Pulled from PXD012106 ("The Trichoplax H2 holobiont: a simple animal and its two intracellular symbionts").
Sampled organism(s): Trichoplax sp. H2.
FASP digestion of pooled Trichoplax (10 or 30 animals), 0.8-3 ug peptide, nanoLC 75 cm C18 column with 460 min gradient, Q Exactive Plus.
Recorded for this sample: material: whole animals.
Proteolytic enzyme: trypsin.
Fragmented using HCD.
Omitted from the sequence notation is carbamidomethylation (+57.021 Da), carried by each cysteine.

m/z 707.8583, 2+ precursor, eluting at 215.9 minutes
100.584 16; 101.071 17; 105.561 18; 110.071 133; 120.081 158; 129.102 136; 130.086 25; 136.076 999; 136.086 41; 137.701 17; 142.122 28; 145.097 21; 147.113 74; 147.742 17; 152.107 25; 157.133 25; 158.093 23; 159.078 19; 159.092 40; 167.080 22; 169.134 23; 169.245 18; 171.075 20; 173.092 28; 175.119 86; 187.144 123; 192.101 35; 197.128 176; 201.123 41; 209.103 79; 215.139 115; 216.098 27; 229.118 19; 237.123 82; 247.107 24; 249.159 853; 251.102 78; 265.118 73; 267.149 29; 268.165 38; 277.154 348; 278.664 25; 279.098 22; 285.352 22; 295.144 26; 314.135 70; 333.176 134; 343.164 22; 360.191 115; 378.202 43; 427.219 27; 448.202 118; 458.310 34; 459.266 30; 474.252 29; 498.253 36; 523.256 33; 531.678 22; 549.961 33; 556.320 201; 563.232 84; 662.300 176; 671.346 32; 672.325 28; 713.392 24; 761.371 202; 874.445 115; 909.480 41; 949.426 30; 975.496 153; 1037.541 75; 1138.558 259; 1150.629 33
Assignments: y1 (147.113), y3 (333.176), y4 (448.202), y5 (563.232), y6 (662.300), y7 (761.371), y8 (874.445), y9 (975.496), y10 (1138.558), b2 (277.154), y1-H2O (129.102), y1-NH3 (130.086), b4-H2O (523.256), a2 (249.159), internal TL-CO (187.144), internal TL-H2O (197.128), internal TL (215.139), internal YT-CO (237.123), internal YT-H2O (247.107), internal YT (265.118), internal LYT-H2O (360.191), internal LYT (378.202), imm. Y (136.076)
Call: YLYTLVVDDGEK
Confidence: 99%
PTMs: none; Molecular formula: C65H99N13O22; Monoisotopic mass: 1413.7028 Da; Error: -0.5 ppm; Bond coverage: 9 of 11; Order not shown by the fragments: Y1-L2, G10-E11